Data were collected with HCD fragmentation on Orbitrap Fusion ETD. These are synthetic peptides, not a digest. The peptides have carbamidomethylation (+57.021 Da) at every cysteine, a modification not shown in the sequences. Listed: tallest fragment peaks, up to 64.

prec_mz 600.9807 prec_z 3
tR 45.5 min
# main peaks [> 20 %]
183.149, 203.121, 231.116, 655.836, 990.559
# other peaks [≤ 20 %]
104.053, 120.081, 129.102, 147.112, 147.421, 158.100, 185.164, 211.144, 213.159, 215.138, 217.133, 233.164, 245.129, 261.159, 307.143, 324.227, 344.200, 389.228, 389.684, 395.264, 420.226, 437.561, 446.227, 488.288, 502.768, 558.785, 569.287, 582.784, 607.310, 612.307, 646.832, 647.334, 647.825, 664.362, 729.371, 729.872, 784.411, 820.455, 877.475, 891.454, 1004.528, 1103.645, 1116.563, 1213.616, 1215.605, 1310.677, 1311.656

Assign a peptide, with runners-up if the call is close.
MVIFPPGFQHNLLCK (prob. 99%)

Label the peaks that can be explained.
Imm-M (104.053) | Imm-F (120.081) | y(1)-H2O (129.102) | y(1) (147.112) | internal-VI-CO (185.164) | a(2) (203.121) | internal-VI (213.159) | internal-FP-CO (217.133) | b(2) (231.116) | internal-IF-CO (233.164) | internal-FP (245.129) | internal-IF (261.159) | y(2) (307.143) | b(3) (344.200) | y(3) (420.226) | y(9)^2+ (558.785) | y(10)^2+ (607.310) | y(11)^2+ (655.836) | y(12)^2+ (729.371) | y(12)^2+ iso1 (729.872) | y(6) (784.411) | y(9) (1116.563) | y(10) (1213.616)

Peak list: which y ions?
y1, y2, y3, y6, y9, y10, y11 and y12.

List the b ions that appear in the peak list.
b2 and b3.